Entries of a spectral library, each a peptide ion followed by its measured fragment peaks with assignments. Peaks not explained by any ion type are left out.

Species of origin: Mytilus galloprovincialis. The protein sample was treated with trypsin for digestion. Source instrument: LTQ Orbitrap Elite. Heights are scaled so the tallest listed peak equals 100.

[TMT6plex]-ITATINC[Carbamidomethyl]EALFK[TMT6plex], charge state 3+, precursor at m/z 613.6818
102.054 11 imm E
120.080 27 imm F
133.042 17 imm C(cam)
230.168 100 cleaved tag
315.257 17 a1
343.252 20 b1
376.271 51 y1
444.299 10 b2
515.333 32 b3
523.341 61 y2
598.371 26 b4-18
616.383 82 b4
636.422 25 y3
729.462 27 b5
843.506 24 b6
Reliability: confident

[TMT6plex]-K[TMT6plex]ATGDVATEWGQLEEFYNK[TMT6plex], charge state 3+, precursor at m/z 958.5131
120.080 10 imm F
136.076 7 imm Y
159.091 47 imm W
230.170 97 cleaved tag
372.168 6 WGQ internal
376.275 36 y1
490.317 43 y2
515.817 11 b6^2+
551.332 13 b7^2+
587.425 14 b1
592.854 7 b8-18^2+
601.861 7 b8^2+
653.380 33 y3
657.377 7 b9-18^2+
666.381 20 b9^2+
759.510 6 b3
800.447 24 y4
929.495 16 y5
931.557 100 b5
1002.637 5 a6
1030.621 8 b6
1058.536 18 y6
1101.663 26 b7
1171.614 15 y7
1202.704 8 b8
1303.751 13 a9
1313.734 5 b9-18
1331.750 14 b9
1356.685 7 y9
Reliability: confident